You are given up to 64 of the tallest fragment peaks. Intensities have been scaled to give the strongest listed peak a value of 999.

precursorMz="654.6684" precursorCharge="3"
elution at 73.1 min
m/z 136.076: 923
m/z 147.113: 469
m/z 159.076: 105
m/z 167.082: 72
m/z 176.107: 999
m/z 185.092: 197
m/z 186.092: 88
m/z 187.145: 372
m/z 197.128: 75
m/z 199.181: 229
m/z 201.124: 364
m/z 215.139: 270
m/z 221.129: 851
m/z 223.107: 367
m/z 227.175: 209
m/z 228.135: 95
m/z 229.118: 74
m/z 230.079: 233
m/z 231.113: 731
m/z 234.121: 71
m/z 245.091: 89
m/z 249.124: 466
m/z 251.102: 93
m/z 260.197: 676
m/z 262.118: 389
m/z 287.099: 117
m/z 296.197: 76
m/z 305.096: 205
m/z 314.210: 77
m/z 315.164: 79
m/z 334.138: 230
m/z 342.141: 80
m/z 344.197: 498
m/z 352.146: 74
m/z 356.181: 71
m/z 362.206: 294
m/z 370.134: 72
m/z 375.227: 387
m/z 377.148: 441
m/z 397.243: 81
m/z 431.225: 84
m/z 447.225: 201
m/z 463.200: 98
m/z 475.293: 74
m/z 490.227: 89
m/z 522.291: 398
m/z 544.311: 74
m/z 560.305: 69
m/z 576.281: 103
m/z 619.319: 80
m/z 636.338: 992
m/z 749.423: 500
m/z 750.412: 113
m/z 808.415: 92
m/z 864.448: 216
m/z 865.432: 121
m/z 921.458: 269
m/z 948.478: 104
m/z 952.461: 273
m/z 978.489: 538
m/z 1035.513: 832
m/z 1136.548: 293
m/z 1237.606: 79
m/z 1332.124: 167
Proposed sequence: FTLLSYTTGGGDINFDIK, very high, 99%
PTMs: none | Calculated mass: 1960.9782 Da | Mass error: +2.6 ppm | Matched intensity: 76% | Backbone bonds with an ion: 14 of 17 | Source protein: Valine--tRNA ligase, mitochondrial (SMACR_05409, A0A8S8ZMW2) | Precursor neutral mass: 1960.983 Da | Order taken from the database: F1-T2, S5-Y6
Assigned peaks:
m/z 136.076: 923 Y immonium
m/z 147.113: 469 y1
m/z 159.076: 105 int(TG)
m/z 167.082: 72 unassigned
m/z 176.107: 999 unassigned
m/z 185.092: 197 unassigned
m/z 186.092: 88 unassigned
m/z 187.145: 372 int(TL-CO)
m/z 197.128: 75 int(TL-H2O)
m/z 199.181: 229 int(LL-CO)
m/z 201.124: 364 int(LS)
m/z 215.139: 270 int(TL)
m/z 221.129: 851 a2
m/z 223.107: 367 int(SY-CO)
m/z 227.175: 209 int(LL)
m/z 228.135: 95 int(IN)
m/z 229.118: 74 int(DI)
m/z 230.079: 233 int(GGD)
m/z 231.113: 731 b2-H2O
m/z 234.121: 71 unassigned
m/z 245.091: 89 unassigned
m/z 249.124: 466 b2
m/z 251.102: 93 int(SY)
m/z 260.197: 676 y2
m/z 262.118: 389 int(NF)
m/z 287.099: 117 int(GGGD)
m/z 296.197: 76 int(LLS-H2O)
m/z 305.096: 205 unassigned
m/z 314.210: 77 int(LLS)
m/z 315.164: 79 unassigned
m/z 334.138: 230 unassigned
m/z 342.141: 80 unassigned
m/z 344.197: 498 b3-H2O
m/z 352.146: 74 unassigned
m/z 356.181: 71 unassigned
m/z 362.206: 294 b3
m/z 370.134: 72 unassigned
m/z 375.227: 387 y3
m/z 377.148: 441 int(NFD)
m/z 397.243: 81 unassigned
m/z 431.225: 84 unassigned
m/z 447.225: 201 unassigned
m/z 463.200: 98 unassigned
m/z 475.293: 74 b4
m/z 490.227: 89 int(DINF)
m/z 522.291: 398 y4
m/z 544.311: 74 b5-H2O
m/z 560.305: 69 unassigned
m/z 576.281: 103 unassigned
m/z 619.319: 80 unassigned
m/z 636.338: 992 y5
m/z 749.423: 500 y6
m/z 750.412: 113 unassigned
m/z 808.415: 92 unassigned
m/z 864.448: 216 y7
m/z 865.432: 121 unassigned
m/z 921.458: 269 unassigned
m/z 948.478: 104 unassigned
m/z 952.461: 273 unassigned
m/z 978.489: 538 y9
m/z 1035.513: 832 y10
m/z 1136.548: 293 y11
m/z 1237.606: 79 y12
m/z 1332.124: 167 unassigned

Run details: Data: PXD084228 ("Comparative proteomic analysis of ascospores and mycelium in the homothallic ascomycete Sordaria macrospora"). The sample was taken from Sordaria macrospora. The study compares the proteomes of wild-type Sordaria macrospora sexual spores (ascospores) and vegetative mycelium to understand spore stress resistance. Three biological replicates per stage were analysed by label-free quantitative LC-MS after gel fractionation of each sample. Conditions of this sample: genotype: wild type; medium: SWG medium. Digestion was done with trypsin. Spectra were recorded on Q Exactive HF using HCD fragmentation.